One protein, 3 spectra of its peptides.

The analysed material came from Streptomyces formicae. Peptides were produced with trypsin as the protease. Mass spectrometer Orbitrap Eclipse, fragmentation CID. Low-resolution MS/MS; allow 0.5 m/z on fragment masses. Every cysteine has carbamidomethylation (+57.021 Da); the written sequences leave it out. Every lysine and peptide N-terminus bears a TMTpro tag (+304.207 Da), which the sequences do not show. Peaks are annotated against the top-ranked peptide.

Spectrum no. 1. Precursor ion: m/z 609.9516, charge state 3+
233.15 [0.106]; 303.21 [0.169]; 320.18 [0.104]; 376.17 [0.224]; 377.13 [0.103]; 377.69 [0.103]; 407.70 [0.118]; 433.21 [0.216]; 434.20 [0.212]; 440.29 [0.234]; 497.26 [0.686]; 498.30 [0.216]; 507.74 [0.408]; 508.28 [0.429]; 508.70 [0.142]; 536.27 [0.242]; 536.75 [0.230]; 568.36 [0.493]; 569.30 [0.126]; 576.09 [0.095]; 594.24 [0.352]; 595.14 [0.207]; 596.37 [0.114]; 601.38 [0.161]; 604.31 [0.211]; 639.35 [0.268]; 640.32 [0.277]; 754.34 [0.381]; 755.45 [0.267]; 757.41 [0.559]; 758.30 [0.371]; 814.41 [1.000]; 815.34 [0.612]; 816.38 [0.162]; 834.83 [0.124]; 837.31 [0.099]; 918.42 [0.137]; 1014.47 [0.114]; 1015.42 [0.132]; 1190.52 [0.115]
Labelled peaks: 303.21 -> y3 +GAR | 440.29 -> y4 +H | 497.26 -> y5 +G | 568.36 -> y6 +A | 639.35 -> y7 +A | 320.18 -> y7^2 | 754.34 -> y8 +D | 377.69 -> y8^2 | 1014.47 -> y10 +PY | 507.74 -> y10^2 | 536.27 -> y11^2 +G | 594.24 -> b2 +EC | 757.41 -> b3 +Y | 814.41 -> b4 +G | 407.70 -> b4^2 | 604.31 -> precursor-H2O^3 | 498.30 -> y5+i | 569.30 -> y6+i | 815.34 -> b4+i
Ranking:
#1 ECYGPYDAAGHGAR (99%)

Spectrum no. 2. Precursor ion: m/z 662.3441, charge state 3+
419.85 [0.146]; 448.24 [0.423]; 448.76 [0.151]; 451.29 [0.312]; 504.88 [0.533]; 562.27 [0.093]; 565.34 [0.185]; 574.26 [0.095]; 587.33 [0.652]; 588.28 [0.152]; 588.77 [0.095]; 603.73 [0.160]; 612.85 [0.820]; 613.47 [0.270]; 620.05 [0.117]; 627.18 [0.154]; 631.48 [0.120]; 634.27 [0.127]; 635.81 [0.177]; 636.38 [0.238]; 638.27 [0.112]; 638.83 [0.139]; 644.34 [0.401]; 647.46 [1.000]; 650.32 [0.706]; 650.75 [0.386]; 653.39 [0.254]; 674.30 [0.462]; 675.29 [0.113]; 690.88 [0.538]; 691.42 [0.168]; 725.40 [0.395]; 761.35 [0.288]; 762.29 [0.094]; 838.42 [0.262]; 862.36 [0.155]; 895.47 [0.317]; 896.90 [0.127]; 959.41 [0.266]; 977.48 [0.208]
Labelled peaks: 587.33 -> y5 | 674.30 -> y6 +S | 761.35 -> y7 +S | 862.36 -> y8 +T | 977.48 -> y9 +D | 574.26 -> y11^2 +GL | 725.40 -> b4 | 838.42 -> b5 +L | 895.47 -> b6 +G | 562.27 -> b8^2 +LD | 612.85 -> b9^2 +T | 959.41 -> y9-H2O | 636.38 -> b3-H2O | 647.46 -> b10-H2O^2 | 690.88 -> b11-H2O^2 | 896.90 -> b15-H2O^2 | 565.34 -> b2-H2O or y11-H2O^2 | 588.28 -> y5+i | 675.29 -> y6+i | 762.29 -> y7+i
Ranking:
#1 YDAALGLDTSSPDTVR (99%)

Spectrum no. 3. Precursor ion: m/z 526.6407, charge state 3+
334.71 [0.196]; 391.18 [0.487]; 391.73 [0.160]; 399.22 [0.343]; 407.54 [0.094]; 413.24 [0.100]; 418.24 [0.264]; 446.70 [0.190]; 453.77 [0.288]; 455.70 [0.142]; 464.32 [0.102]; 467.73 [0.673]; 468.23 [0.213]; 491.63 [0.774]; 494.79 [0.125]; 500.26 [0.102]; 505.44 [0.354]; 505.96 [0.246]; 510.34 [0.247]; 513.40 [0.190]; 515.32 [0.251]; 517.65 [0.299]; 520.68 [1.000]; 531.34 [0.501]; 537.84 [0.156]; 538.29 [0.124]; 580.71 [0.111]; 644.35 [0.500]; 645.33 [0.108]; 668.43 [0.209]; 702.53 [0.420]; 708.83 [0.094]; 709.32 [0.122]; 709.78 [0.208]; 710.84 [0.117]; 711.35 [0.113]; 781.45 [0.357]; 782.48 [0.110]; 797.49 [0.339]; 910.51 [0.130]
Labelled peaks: 418.24 -> y3 +NER | 644.35 -> y5 +LL | 781.45 -> y6 +H | 391.18 -> y6^2 | 910.51 -> y7 +E | 455.70 -> y7^2 | 668.43 -> b3 +LIH | 334.71 -> b3^2 | 797.49 -> b4 +E | 399.22 -> b4^2 | 467.73 -> b5^2 +H | 702.53 -> b9^2 | 513.40 -> b2-H2O | 515.32 -> b6-H2O^2 or y8-H2O^2 | 531.34 -> b2 or y4 | 580.71 -> y9^2 or b7^2 | 520.68 -> precursor-H2O^3 | 645.33 -> y5+i | 782.48 -> y6+i
Ranking:
#1 LIHEHLLNER (99%)

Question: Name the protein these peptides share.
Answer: Mannosylglycerate hydrolase MGH1-like glycoside hydrolase domain-containing protein (KY5_0712, A0A291Q1W1).

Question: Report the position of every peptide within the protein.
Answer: YDAALGLDTSSPDTVR (176-191), LIHEHLLNER (314-323), ECYGPYDAAGHGAR (394-407).

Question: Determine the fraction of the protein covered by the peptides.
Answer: Coverage = 40/451 residues = 9%.